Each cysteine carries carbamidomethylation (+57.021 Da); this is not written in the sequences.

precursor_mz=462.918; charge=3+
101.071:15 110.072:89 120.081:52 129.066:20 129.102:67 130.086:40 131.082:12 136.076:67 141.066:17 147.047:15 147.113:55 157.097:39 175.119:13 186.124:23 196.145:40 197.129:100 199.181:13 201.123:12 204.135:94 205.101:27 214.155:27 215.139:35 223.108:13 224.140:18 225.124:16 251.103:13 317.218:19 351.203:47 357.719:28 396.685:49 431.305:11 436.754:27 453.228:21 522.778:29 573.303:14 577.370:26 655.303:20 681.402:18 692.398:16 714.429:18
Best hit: QLTGDSAHLLFGK
Conf.: 99%
Chemical formula: C62H99N17O19; Share of listed intensity explained: 71%; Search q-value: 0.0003; Precursor neutral mass: 1385.732 Da
Peak identities: a1 101.071; H immonium 110.072; F immonium 120.081; y1-H2O 129.102; y1-NH3 130.086; y1 147.113; y2-H2O 186.124; internal-LT-H2O 197.129; y2 204.135; a2 214.155; internal-LT 215.139; b2-H2O 224.140; b2-NH3 225.124; y3 351.203; y6²⁺ 357.719; b8-H2O²⁺ 396.685; y8²⁺ 436.754; b9-H2O²⁺ 453.228; y10²⁺ 522.778; y11²⁺ 573.303; y5 577.370; b7-H2O 655.303; y6 714.429

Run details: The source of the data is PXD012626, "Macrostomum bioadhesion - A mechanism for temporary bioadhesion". In terms of species, the sample is from Macrostomum lignano. Sample conditions: strain: DV1; material: tail tissue; extract: deglycosylated. The peptides come from proteins digested with trypsin. Data were collected with HCD fragmentation on Q Exactive.